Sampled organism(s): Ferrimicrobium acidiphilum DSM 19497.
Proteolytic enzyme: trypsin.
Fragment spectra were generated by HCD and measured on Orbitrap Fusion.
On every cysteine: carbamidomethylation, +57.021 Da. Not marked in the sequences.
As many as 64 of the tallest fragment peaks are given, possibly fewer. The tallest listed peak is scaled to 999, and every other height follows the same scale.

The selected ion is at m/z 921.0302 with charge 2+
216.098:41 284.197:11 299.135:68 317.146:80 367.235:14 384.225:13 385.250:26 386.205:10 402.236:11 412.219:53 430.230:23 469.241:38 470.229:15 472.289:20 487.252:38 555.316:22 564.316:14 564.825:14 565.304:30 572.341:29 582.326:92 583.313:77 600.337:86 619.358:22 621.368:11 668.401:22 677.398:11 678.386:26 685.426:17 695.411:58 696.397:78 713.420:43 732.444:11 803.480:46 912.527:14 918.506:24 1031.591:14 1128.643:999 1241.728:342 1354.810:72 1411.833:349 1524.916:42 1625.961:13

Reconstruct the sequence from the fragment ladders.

The neutral mass of the precursor (m/z 921.0302, 2+) is 1840.046 Da.

y ladder, read from the C-terminal end, beginning with water plus a proton (19.018):
y ion 472.289: +453.271 = a stretch that the mass alone does not identify
y ion 619.358: +147.069 = F
y ion 732.444: +113.086 = L/I
y ion 803.480: +71.036 = A
y ion 918.506: +115.026 = D
y ion 1031.591: +113.085 = L/I
y ion 1128.643: +97.052 = P
y ion 1241.728: +113.085 = L/I
y ion 1354.810: +113.082 = L/I
y ion 1411.833: +57.023 = G
y ion 1524.916: +113.083 = L/I
y ion 1625.961: +101.045 = T
What remains between the final y ion and the whole peptide (MH+)? 215.09 = a gap (could be N + T, or Q + S, in either order)

b series, N-terminal residue first, counted from a proton (1.007):
b2 216.098: +215.091 = a gap (could be N + T, or Q + S, in either order)
b3 317.146: +101.048 = T
b4 430.230: +113.084 = L/I
b5 487.252: +57.022 = G
b6 600.337: +113.085 = L/I
b7 713.420: +113.083 = L/I

That gives [215.091]TLGLLPLDALF[453.271]; these steps do not settle the rest. I and L are not distinguished.

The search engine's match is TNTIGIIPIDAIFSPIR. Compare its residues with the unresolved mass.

215.091 Da is TN, whose residues add up to 215.091.
453.271 Da is SPIR, whose residues add up to 453.270.
Calculated mass 1840.046 Da; observed 1840.046 Da.

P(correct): 0.99
Fragment matches:
216.098  b2
284.197  internal IGI
299.135  b3-H2O
317.146  b3
386.205  internal NTIG
402.236  a4
412.219  b4-H2O
430.230  b4
469.241  b5-H2O
470.229  b5-NH3
472.289  y4
487.252  b5
564.825  y10++
572.341  a6
582.326  b6-H2O
583.313  b6-NH3
600.337  b6
619.358  y5
621.368  y11++
685.426  a7
695.411  b7-H2O
696.397  b7-NH3
713.420  b7
732.444  y6
803.480  y7
912.527  p-NH3++
918.506  y8
1031.591  y9
1128.643  y10
1241.728  y11
1354.810  y12
1411.833  y13
1524.916  y14
1625.961  y15